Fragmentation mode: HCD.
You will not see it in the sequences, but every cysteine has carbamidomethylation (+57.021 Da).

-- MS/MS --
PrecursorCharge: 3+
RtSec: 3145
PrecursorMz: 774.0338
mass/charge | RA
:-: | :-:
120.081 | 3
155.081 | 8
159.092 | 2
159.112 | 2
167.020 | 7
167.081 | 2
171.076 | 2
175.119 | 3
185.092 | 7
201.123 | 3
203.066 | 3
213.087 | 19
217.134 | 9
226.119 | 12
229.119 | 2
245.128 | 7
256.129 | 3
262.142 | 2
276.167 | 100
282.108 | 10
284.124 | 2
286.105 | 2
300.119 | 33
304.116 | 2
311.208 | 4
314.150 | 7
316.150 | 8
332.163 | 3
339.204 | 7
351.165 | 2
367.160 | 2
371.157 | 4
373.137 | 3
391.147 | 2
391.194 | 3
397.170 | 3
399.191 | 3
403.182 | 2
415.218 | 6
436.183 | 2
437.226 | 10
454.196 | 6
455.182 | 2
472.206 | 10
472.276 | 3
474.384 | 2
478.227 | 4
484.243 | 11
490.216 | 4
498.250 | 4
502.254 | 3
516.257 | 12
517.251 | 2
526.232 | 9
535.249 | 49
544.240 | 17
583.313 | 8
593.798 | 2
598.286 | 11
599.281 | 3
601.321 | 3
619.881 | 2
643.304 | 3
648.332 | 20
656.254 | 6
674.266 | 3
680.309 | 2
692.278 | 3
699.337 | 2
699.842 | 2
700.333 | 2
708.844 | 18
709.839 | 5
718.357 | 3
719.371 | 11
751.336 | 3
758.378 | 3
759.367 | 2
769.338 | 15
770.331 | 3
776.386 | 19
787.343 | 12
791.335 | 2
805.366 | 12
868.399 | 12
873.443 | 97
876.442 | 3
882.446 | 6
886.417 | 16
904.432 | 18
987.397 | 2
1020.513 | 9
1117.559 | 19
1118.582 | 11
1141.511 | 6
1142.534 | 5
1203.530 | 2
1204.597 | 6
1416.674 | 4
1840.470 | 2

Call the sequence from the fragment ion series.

The 3+ precursor at m/z 774.0338 corresponds to a neutral mass of 2319.080 Da.

y-ion series, C-terminus onward, starting at 19.018 (water plus a proton):
y1 175.119: +156.101 = R
y2 276.167: +101.048 = T
y3 391.194: +115.027 = D
y4 478.227: +87.033 = S
y5 535.249: +57.022 = G
y6 648.332: +113.083 = L/I
y7 719.371: +71.039 = A
y8 776.386: +57.015 = G
y9 873.443: +97.057 = P
y10 1020.513: +147.070 = F
y11 1117.559: +97.046 = P
y12 1204.597: +87.038 = S
y14 1416.674: +212.077 = a gap (could be D + P, in either order)
Subtracting the last y ion from MH+: 903.41 = an unassigned stretch

b-ion ladder, read starting at the N-terminus, from a single proton (1.007):
b 304.116: +303.109 = an unassigned stretch
b 391.147: +87.031 = S
b 490.216: +99.069 = V
b 692.278: +202.062 = a gap (could be A + M, or D + S, in either order)
b 805.366: +113.088 = L/I
b 904.432: +99.066 = V
b 1203.530: +299.098 = an unassigned stretch

These steps get as far as [303.109 Da]SV[202.062 Da]LV[212.077 Da]SPFPGALGSDTR, leaving the gaps open. I and L are not distinguished.

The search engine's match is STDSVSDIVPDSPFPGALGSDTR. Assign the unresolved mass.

STD weighs 303.107, for the gap of 303.109.
SD weighs 202.059, for the gap of 202.062.
PD weighs 212.080, for the gap of 212.077.
The peptide's calculated mass is 2319.087 Da.

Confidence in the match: near certain
Labelled peaks:
- y1, 175.119
- y2, 276.167
- y3, 391.194
- y4, 478.227
- y5, 535.249
- y6, 648.332
- y7, 719.371
- y8, 776.386
- y9, 873.443
- y9++, 437.226
- y10, 1020.513
- y11, 1117.559
- y12, 1204.597
- y14, 1416.674
- y14++, 708.844
- y15++, 758.378
- b3, 304.116
- b4, 391.147
- b5, 490.216
- b7, 692.278
- b8, 805.366
- b9, 904.432
- b12, 1203.530
- y8-NH3, 759.367
- y12-H2O++, 593.798
- y14-H2O++, 699.842
- y14-NH3++, 700.333
- b2-H2O, 171.076
- b3-H2O, 286.105
- b4-H2O, 373.137
- b5-H2O, 472.206
- b7-H2O, 674.266
- b8-H2O, 787.343
- b9-H2O, 886.417
- int. PG, 155.081
- int. SP-H2O, 167.081
- int. SP, 185.092
- int. DI-CO, 201.123
- int. DS, 203.066
- int. PD, 213.087
- int. PF-CO, 217.134
- int. PGA, 226.119
- int. DI, 229.119
- int. PF, 245.128
- int. PDS-H2O, 282.108
- int. PDS, 300.119
- int. SPF-H2O, 314.150
- int. SDI, 316.150
- int. SPF, 332.163
- int. PGAL, 339.204
- int. PDSP, 397.170
- int. VPDS, 399.191
- int. TDSV, 403.182
- int. VSDI, 415.218
- int. PDSPF, 544.240
- imm(F), 120.081